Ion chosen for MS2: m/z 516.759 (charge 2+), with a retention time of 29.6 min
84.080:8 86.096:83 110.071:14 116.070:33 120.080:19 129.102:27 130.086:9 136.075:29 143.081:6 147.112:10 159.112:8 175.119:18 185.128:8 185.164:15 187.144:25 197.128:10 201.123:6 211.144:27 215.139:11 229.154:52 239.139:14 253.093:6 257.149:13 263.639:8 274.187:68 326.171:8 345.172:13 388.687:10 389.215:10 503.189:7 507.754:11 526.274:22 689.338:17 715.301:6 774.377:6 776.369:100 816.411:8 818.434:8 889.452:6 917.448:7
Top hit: [Acetyl]-TLSYHDVR
Reliability: probable, 90%
Mods: acetylation on the N-terminus
Bond coverage: 7 of 7
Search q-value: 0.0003
Protein: Orotate phosphoribosyltransferase (pyrE, A0A2G9IHA2)
Protein positions: 43-50
Measured neutral mass: 1031.503 Da
Fragment assignments: 776.369 y_6; 86.096 immonium L/I; 274.187 y_2; 229.154 a_2; 116.070 a_1; 136.075 immonium Y; 526.274 y_4; 175.119 y_1; 689.338 y_5; 110.071 immonium H; 239.139 b_2-H2O; 345.172 y_5^2+; 257.149 b_2; 507.754 precursor-H2O^2+; 389.215 y_3; 388.687 y_6^2+; 326.171 b_3-H2O; 263.639 y_4^2+; 503.189 internal SYHD; 253.093 internal HD; 201.123 internal LS; 889.452 y_7

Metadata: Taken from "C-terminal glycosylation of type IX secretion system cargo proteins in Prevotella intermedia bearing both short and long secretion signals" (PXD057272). In terms of species, the sample is from Prevotella intermedia ATCC 25611 = DSM 20706. The sample: strain: ATCC 25611; medium: brain-heart infusion and tryptic soy broth with hemin, vitamin K and cysteine; time: 24 h growth. The enzyme used for digestion was trypsin. Note that the instrument was Orbitrap Fusion Lumos.